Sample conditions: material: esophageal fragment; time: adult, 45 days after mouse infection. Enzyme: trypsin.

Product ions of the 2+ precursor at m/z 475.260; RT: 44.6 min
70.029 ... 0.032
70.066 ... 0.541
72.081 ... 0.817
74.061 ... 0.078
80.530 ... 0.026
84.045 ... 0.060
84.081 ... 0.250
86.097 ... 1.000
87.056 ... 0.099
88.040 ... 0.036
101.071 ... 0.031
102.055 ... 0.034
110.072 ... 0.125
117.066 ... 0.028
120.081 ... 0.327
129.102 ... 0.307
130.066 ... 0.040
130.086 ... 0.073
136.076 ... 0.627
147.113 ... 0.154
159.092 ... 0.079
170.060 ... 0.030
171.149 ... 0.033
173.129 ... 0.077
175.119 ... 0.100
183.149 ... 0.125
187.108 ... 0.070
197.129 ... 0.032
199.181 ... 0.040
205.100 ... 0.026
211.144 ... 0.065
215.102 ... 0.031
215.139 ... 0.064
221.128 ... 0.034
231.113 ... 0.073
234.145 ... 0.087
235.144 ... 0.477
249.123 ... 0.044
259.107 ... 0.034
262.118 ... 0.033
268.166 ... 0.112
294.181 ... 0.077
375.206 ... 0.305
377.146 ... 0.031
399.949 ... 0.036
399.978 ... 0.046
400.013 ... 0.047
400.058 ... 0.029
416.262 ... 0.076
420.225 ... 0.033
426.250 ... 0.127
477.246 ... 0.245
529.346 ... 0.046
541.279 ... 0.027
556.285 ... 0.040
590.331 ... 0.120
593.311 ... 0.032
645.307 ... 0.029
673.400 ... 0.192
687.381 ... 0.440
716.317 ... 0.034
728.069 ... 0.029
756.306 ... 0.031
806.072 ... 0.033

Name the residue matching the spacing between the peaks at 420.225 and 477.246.
The observed gap, 57.021, agrees with the residue mass of glycine (G), 57.021.

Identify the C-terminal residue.
Residue: lysine (K).

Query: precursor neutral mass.
Subtract 1.00728 from the m/z and multiply the result by 2: 948.505 Da.

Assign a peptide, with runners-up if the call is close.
{"YVPLGWSK": 0.99}

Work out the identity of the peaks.
147.113 is y1, 234.145 is y2, 420.225 is y3, 477.246 is y4, 590.331 is y5, 687.381 is y6, 129.102 is y1-H2O, 130.086 is y1-NH3, 235.144 is a2, 183.149 is internal PL-CO, 197.129 is internal VP, 211.144 is internal PL, 268.166 is internal PLG, 541.279 is internal PLGWS, 70.066 is Imm-P, 72.081 is Imm-V, 84.081 is Imm-K-NH3, 86.097 is Imm-L/I, 136.076 is Imm-Y, 159.092 is Imm-W

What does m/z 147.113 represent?
The ion at m/z 147.113 is y1, corresponding to the last residue (K), charge 1+.